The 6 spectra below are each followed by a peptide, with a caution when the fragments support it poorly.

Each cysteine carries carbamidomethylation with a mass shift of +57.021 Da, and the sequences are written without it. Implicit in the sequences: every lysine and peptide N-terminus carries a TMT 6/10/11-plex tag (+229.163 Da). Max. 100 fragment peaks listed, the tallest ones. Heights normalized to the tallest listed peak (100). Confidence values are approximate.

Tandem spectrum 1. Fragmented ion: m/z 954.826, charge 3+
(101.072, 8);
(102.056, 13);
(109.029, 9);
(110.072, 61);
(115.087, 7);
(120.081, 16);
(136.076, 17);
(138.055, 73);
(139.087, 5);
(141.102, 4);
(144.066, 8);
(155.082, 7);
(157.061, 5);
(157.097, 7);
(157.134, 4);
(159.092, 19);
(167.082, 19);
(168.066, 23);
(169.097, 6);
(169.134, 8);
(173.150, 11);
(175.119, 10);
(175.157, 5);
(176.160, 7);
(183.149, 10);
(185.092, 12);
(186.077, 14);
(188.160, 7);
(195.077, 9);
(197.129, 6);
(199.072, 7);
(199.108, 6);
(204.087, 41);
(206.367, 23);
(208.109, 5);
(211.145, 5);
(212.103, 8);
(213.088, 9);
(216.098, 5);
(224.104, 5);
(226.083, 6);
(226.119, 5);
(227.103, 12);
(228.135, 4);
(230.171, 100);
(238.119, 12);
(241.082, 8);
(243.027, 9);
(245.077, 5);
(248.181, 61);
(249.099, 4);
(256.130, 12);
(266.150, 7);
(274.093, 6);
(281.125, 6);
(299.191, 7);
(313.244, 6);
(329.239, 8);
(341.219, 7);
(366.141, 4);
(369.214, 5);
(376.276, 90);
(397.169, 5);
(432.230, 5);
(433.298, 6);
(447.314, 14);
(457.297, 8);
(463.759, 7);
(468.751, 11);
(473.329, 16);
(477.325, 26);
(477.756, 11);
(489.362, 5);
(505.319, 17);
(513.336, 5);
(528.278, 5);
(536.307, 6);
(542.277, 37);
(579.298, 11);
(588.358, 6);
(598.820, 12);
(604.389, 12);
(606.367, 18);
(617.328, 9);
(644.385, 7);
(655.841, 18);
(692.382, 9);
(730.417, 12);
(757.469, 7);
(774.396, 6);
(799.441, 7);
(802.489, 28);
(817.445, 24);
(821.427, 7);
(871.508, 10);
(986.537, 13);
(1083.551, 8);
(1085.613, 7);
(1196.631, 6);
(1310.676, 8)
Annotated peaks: nothing assigned
Top candidate: unknown

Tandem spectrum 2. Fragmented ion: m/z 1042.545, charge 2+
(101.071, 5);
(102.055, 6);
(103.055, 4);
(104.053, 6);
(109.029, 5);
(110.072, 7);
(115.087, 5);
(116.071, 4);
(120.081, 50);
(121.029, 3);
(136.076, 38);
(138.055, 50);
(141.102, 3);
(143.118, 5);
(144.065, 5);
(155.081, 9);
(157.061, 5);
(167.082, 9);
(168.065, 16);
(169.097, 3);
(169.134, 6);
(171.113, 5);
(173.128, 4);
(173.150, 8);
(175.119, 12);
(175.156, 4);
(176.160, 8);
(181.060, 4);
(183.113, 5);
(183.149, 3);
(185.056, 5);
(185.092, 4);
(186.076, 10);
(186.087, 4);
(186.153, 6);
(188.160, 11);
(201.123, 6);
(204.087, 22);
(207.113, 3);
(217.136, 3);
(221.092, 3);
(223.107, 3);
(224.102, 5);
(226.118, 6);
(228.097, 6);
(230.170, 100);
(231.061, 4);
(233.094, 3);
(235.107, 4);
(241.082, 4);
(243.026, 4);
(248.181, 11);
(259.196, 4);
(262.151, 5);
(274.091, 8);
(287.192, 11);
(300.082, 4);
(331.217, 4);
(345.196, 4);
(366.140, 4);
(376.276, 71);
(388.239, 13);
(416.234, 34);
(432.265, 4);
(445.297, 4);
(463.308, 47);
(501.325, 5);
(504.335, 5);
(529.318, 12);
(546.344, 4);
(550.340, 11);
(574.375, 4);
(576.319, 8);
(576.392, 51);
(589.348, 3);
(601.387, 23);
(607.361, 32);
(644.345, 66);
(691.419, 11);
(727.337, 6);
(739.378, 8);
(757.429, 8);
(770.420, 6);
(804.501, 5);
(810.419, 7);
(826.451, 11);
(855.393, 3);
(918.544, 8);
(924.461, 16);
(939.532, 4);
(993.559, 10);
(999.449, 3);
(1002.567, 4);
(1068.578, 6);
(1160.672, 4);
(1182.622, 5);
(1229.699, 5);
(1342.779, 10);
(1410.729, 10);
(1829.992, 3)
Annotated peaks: imm E 102.06 | intact tag 230.17 | a1 259.20 | b1 287.19 | y1 376.28 | a2 388.24 | b2 416.23 | y2-18 445.30 | y2 463.31 | a3 501.33 | b3 529.32 | y3 576.39 | b4 644.35 | y4 691.42 | b5 757.43 | y5 804.50 | b6-98 826.45 | y6 918.54 | b7-98 939.53 | prec-98(2+) 993.56 | b8-98 1068.58 | y8 1160.67 | b9-98 1182.62 | y9-98 1229.70 | y10-98 1342.78 | b11-98 1410.73
Top candidate: GELDLS(+79.97)LENLDLSK
Chance of being right: 99%
Calculated monoisotopic mass: 2083.0856 Da
Protein match: OTU domain-containing protein 4 (OTUD4, Q01804)
Stretches of unproven order: L7-E8

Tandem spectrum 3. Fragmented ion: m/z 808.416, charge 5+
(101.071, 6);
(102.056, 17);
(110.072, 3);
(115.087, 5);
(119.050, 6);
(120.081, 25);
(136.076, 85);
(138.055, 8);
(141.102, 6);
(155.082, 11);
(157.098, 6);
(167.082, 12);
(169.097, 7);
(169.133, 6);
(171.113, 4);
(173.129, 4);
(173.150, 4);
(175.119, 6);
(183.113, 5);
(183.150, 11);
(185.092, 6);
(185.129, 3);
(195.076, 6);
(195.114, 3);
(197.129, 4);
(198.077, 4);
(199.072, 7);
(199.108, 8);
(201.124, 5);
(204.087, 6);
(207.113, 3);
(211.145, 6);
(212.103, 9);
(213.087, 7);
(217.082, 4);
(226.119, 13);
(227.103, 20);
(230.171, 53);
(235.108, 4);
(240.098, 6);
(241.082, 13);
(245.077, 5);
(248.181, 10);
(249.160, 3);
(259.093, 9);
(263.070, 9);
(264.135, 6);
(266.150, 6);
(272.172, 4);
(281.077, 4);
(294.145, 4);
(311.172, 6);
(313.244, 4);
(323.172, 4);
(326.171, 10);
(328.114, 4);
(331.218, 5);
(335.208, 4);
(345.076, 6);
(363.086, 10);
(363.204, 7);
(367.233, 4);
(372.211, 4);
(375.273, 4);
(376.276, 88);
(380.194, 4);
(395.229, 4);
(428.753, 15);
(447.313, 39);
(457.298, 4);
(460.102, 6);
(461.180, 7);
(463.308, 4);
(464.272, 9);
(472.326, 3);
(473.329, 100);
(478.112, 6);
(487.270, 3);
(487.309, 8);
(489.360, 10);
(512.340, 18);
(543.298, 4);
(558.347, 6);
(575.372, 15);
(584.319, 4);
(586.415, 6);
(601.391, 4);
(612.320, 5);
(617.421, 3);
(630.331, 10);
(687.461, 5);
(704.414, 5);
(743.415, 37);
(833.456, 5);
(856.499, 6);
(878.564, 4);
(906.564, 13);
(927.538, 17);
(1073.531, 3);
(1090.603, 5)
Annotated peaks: nothing assigned
Top candidate: unknown

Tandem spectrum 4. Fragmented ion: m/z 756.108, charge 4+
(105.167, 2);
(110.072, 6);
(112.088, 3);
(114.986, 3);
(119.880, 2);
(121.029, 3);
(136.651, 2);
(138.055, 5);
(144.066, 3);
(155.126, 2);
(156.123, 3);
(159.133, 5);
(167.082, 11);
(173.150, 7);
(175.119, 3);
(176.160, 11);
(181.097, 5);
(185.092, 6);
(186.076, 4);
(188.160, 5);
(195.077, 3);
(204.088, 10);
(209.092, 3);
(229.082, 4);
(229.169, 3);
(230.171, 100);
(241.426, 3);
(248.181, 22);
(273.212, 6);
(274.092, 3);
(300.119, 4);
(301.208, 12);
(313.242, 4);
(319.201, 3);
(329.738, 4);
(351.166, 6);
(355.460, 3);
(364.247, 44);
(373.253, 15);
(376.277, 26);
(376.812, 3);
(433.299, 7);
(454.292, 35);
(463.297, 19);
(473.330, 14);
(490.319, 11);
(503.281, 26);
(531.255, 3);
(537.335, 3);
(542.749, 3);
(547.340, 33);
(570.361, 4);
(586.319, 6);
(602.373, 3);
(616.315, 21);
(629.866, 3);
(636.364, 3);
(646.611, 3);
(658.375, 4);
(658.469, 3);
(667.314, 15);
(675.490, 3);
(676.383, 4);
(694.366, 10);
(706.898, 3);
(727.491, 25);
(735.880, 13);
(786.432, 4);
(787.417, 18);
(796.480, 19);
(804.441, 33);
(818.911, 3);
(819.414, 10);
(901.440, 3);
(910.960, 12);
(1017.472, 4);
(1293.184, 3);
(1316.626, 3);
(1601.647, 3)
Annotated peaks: imm R-17 112.09 | intact tag 230.17 | a1 273.21 | b1 301.21 | b2(2+) 329.74 | b3-98(2+) 364.25 | y1 376.28 | y2 433.30 | y3 490.32 | b5-98(2+) 503.28 | y4 547.34 | y5-18 658.38 | b2 658.47 | int PPRNSD 667.31 | y5 676.38 | b3-98 727.49 | y12(2+) 735.88 | y6-18 786.43 | y6-17 787.42 | y6 804.44 | y14-98(2+) 818.91 | y16-98(2+) 910.96
Top candidate: AKS(+79.97)PT(+79.97)PSPS(+79.97)PPRNSDQEGGGK
Chance of being right: 55%
Alternatives: AKS(+79.97)PTPS(+79.97)PS(+79.97)PPRNSDQEGGGK 25%; AKS(+79.97)PT(+79.97)PS(+79.97)PSPPRNSDQEGGGK 15%
Protein match: Serine/arginine repetitive matrix protein 1 (SRRM1, Q8IYB3)

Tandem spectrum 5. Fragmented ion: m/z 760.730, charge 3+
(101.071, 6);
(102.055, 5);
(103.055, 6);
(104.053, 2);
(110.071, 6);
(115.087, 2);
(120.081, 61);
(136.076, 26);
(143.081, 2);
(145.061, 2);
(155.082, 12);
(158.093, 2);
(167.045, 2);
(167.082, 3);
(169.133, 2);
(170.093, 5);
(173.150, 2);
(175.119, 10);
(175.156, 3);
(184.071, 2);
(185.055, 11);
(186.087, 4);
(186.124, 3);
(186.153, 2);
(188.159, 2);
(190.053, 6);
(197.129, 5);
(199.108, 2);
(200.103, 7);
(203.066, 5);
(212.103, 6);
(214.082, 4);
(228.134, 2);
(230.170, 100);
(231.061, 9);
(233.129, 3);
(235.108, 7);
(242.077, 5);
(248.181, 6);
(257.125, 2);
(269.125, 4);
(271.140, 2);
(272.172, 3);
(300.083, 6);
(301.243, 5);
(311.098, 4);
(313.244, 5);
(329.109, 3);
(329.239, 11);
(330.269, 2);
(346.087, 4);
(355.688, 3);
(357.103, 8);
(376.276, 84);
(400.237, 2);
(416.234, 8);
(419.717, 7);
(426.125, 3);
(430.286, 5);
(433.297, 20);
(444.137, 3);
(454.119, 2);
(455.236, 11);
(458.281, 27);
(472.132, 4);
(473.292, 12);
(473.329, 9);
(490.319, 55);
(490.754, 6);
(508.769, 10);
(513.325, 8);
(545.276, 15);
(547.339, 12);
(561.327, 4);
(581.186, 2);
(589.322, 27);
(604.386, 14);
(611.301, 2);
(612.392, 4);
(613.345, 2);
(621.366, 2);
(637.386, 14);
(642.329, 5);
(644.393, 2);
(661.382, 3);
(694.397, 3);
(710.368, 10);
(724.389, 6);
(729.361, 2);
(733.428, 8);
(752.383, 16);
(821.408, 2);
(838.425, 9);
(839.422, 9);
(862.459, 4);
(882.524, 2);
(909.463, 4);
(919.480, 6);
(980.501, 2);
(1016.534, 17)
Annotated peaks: imm Q 101.07 | int AGG 186.09 | int AAG 200.10 | int PGG 212.10 | intact tag 230.17 | int AAGG 257.13 | int PGGG 269.13 | int QAA 271.14 | y1 376.28 | b2-98 400.24 | y2 433.30 | y9(2+) 508.77 | b3-98 513.33 | y3 547.34 | b3 611.30 | b4-98 612.39 | y13-17(2+) 642.33 | y4 661.38 | b4 710.37 | b5 838.43 | b5 iso1 839.42 | y7 862.46 | b7-98 882.52 | b6 909.46 | y8 919.48 | b7 980.50 | y9 1016.53
Top candidate: TS(+79.97)IVQAAAGGVPGGGSNNGK
Chance of being right: 85%
Alternatives: T(+79.97)SIVQAAAGGVPGGGSNNGK 15%
Calculated monoisotopic mass: 2279.1677 Da
Protein match: PDZ and LIM domain protein 7 (PDLIM7, Q9NR12)
Stretches of unproven order: T1-I3, A8-V11, G14-S16

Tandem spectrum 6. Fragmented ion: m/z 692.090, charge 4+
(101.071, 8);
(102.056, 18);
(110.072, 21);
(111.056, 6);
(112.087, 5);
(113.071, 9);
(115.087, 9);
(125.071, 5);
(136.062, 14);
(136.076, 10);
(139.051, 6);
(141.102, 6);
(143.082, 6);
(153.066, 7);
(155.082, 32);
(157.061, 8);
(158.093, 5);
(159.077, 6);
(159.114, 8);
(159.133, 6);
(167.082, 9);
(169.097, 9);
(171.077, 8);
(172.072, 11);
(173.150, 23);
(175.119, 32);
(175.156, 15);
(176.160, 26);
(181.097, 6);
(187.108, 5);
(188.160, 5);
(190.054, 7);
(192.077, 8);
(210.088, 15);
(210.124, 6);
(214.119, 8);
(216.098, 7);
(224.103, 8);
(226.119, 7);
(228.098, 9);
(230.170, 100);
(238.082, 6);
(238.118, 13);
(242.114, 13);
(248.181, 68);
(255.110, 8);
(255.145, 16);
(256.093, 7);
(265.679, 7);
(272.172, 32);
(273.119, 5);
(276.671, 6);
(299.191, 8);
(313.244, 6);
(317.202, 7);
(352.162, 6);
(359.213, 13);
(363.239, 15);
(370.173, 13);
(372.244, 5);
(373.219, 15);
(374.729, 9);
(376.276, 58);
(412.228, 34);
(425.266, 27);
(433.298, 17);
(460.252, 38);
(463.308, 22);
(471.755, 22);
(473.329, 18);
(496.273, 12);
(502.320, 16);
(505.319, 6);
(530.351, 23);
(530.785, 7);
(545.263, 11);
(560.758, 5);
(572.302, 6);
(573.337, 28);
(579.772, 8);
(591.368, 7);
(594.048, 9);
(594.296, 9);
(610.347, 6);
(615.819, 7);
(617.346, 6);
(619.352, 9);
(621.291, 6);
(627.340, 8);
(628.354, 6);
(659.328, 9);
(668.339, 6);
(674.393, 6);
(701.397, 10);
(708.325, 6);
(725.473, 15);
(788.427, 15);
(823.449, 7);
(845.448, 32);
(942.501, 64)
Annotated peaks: nothing assigned
Top candidate: not identified

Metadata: Organism: Homo sapiens. The instrument in this experiment was Q Exactive.